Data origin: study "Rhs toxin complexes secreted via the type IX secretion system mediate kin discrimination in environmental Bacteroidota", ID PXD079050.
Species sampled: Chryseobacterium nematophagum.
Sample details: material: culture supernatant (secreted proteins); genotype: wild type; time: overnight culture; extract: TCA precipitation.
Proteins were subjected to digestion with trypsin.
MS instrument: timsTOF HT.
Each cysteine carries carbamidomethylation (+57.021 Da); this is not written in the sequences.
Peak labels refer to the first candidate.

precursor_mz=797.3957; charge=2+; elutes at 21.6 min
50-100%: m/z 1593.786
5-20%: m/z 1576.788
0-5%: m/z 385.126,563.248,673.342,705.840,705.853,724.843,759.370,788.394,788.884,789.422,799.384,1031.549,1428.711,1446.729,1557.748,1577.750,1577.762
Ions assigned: 563.25 is b5 | 673.34 is y11++ | 788.39 is parent-H2O++ | 788.88 is parent-NH3++ | 789.42 is y6 | 1031.55 is y8 | 1428.71 is y12-H2O | 1446.73 is y12 | 1593.79 is parent
Peptide: FTGQELETQRQEK, 90%
Modifications: none; Chemical formula: C67H108N20O25; Share of listed intensity explained: 84%; Bond coverage: 4 of 12; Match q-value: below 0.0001; Source protein: Acetyl-coenzyme A carboxylase carboxyl transferase subunit alpha (accA, A0A3M7L618); Residues: 297-309; Measured neutral mass: 1592.777 Da